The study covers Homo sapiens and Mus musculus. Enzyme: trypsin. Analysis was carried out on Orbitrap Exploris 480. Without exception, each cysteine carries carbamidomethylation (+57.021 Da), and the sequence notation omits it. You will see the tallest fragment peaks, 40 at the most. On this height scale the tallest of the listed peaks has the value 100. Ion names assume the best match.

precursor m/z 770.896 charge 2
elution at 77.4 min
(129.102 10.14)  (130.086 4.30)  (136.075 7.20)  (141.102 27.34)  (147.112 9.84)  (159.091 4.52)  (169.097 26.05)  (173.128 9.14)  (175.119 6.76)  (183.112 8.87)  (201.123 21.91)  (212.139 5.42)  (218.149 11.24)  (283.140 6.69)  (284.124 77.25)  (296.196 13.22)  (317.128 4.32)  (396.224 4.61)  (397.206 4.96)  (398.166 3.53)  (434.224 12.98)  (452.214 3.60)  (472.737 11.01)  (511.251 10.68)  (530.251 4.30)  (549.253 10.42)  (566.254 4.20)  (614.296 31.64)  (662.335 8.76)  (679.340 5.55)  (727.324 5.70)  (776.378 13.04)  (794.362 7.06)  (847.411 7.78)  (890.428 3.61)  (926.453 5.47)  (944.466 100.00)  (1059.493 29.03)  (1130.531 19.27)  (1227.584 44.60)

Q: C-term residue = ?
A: The residue is lysine (K).

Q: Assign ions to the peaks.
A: 129.10 y1-H2O | 130.09 y1-NH3 | 141.10 internal-PA-CO | 147.11 y1 | 169.10 internal-PA | 173.13 a2 | 183.11 b2-H2O | 201.12 b2 | 218.15 y2 | 283.14 internal-PAN | 284.12 internal-PAD | 296.20 b3-H2O | 396.22 internal-PANL | 397.21 internal-IPAD | 398.17 internal-DPAN | 434.22 y4 | 452.21 internal-PADPA | 472.74 y9++ | 511.25 internal-PANLD | 530.25 y10++ | 549.25 y5 | 566.25 internal-PADPAN | 614.30 y12++ | 662.34 y6 | 776.38 y7 | 847.41 y8 | 926.45 y9-H2O | 944.47 y9 | 1059.49 y10 | 1130.53 y11 | 1227.58 y12

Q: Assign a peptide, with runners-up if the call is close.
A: LSIPADPANLDSEAK - very high, 99%

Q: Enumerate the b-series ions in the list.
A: b2.

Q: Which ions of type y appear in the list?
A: y1, y2, y4, y5, y6, y7, y8, y9, y10, y11 and y12.